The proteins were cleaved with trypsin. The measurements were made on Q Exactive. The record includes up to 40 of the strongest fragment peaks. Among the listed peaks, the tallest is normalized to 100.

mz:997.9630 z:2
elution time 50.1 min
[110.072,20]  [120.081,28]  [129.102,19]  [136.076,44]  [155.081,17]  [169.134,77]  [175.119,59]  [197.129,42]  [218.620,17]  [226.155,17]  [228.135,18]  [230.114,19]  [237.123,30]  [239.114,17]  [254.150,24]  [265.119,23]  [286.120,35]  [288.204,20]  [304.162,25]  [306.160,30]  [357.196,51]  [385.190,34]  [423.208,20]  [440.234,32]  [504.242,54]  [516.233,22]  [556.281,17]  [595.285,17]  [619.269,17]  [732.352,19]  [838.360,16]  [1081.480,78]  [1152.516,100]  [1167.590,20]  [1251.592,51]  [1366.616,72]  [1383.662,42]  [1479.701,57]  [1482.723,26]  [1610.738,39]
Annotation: 175.119 y1 +R | 304.162 y2 +E | 504.242 y4 +AE | 619.269 y5 +D | 732.352 y6 +L | 1081.480 y9 +GYE | 1152.516 y10 +A | 1251.592 y11 +V | 1366.616 y12 +D | 1479.701 y13 +L | 1610.738 y14 +M | 286.120 b3 +MGP | 385.190 b4 +V | 516.233 b5 +M | 357.196 a4 | 155.081 internal GP | 169.134 internal PV-28 | 197.129 internal PV | 228.135 internal VAG | 254.150 internal GPV | 556.281 internal PVMLD | 136.076 Y immonium
Hits:
  MGPVMLDVAGYELDAEER (prob. 99%)
Modifications: none; Monoisotopic mass: 1993.9125 Da; Error: -0.5 ppm; Cleavages seen: 12 of 17; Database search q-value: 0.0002; Neutral mass: 1993.911 Da